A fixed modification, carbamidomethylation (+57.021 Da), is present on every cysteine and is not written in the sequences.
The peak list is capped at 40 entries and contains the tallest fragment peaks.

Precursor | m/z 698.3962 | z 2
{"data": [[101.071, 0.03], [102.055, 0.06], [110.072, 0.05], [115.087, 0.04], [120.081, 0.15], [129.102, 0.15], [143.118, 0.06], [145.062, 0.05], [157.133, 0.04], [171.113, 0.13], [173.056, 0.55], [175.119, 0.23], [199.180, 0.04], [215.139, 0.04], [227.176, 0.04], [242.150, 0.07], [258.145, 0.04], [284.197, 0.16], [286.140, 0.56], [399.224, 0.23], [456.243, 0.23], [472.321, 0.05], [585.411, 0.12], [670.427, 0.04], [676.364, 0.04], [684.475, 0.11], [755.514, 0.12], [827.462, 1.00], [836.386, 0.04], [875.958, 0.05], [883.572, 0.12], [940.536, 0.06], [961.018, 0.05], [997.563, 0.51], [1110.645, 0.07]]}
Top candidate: (+43.01)-ELLGLPLAELER
Match confidence: probable, 90%
Alternative assignments: none close
Matched intensity: 75%
Bond coverage: 6 of 11
Observed mass: 1394.778 Da
Order not shown by the fragments: P6-E11
Annotated peaks: {"102.055": "Imm-E", "143.118": "internal LG-28", "145.062": "a1", "171.113": "internal LG", "173.056": "b1", "175.119": "y1", "199.180": "internal LL-28", "227.176": "internal LL", "258.145": "a2", "284.197": "internal LLG", "286.140": "b2", "399.224": "b3", "456.243": "b4", "827.462": "y7", "940.536": "y8", "997.563": "y9", "1110.645": "y10"}

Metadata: Peptides were generated by digestion with trypsin. The experiment used Q Exactive as its mass spectrometer.